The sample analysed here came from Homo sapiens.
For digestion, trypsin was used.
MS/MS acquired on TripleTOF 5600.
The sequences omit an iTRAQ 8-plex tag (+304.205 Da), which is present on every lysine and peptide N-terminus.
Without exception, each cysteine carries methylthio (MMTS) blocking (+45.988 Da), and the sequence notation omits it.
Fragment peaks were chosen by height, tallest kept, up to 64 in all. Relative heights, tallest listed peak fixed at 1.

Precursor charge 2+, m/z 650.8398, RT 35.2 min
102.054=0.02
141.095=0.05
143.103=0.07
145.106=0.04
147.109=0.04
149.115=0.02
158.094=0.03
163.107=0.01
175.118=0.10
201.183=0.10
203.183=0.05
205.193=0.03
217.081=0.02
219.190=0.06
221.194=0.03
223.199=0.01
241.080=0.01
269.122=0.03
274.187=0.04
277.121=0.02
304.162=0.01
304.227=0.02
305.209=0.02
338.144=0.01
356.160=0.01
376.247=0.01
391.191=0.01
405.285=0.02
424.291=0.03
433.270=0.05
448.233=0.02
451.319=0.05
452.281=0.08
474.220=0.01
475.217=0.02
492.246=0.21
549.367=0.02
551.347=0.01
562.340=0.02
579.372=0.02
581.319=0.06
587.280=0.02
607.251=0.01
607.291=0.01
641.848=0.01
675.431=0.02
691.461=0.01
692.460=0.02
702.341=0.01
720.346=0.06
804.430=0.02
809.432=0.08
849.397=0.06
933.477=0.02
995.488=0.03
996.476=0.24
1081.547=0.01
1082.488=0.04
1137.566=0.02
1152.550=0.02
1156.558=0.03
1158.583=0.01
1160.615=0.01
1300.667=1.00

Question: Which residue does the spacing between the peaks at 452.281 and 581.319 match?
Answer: The difference is 129.038, which corresponds to glutamate (E), residue mass 129.043.

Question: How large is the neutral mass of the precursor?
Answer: 1299.665 Da, obtained as 2 × (m/z − 1.00728).

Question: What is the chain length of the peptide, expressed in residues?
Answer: A total of 8 residues.

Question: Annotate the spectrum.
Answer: 175.118 is y1, 304.162 is y2, 391.191 is y3, 492.246 is y4, 720.346 is y6, 849.397 is y7, 452.281 is b1, 581.319 is b2, 809.432 is b4, 158.094 is y1-17, 475.217 is y4-17, 702.341 is y6-18, 424.291 is a1, 1300.667 is precursor, 102.054 is imm(E)

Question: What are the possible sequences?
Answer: FELDTSER, probability 99%

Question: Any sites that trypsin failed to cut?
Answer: No missed sites.

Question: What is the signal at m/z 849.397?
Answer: The m/z 849.397 peak is y7, meaning the last 7 residues (ELDTSER), charge 1+.

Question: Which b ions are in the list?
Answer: b1, b2 and b4.